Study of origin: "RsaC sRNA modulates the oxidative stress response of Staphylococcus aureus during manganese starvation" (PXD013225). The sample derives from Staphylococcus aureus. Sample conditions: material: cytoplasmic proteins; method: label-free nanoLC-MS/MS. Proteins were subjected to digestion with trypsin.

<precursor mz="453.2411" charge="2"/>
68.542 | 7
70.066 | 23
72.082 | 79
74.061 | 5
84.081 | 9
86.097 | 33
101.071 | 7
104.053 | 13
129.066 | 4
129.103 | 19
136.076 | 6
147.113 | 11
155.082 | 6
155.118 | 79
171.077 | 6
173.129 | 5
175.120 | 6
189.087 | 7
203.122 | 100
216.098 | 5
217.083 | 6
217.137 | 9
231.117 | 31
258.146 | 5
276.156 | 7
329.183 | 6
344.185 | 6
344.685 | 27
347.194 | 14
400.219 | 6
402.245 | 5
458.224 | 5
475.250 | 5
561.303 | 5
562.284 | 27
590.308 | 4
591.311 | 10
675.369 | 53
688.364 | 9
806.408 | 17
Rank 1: VMLSQAEK
Estimated confidence: 99%
Formula: C38H68N10O13S
Theoretical neutral mass: 904.4688 Da
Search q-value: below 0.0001
Observed mass: 904.468 Da
Stretches of unproven order: none
Peak labels:
72.082	V immonium
84.081	K-NH3 immonium
86.097	L/I immonium
101.071	Q immonium
104.053	M immonium
129.103	y1-H2O
147.113	y1
203.122	a2
216.098	SQ internal
231.117	b2
258.146	y2-H2O
276.156	y2
329.183	y3-H2O
347.194	y3
400.219	LSQA internal
458.224	y4-NH3
475.250	y4
562.284	y5
675.369	y6
806.408	y7